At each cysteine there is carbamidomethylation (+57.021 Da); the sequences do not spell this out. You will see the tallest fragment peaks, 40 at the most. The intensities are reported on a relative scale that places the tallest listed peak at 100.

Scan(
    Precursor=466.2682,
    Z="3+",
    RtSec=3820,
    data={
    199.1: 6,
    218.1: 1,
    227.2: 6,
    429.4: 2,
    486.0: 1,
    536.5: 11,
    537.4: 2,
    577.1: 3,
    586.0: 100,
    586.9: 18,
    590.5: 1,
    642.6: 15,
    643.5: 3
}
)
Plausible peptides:
  ILVTLLHEMQ(+0.98)AK (90%)
Modified residues: deamidation on Q10 | Formula: C63H109N15O18S | Theoretical neutral mass: 1395.7796 Da | Matched intensity: 83% | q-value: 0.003
What each peak is: {"218.1": "y2", "536.5": "y9²⁺", "586.0": "y10²⁺", "642.6": "y11²⁺", "227.2": "b2", "577.1": "y10-H2O²⁺", "199.1": "a2"}

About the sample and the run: Cleavage enzyme: trypsin. Acquisition: CID on LTQ Orbitrap Elite. Fragment masses are of low resolution, good to about 0.5 m/z.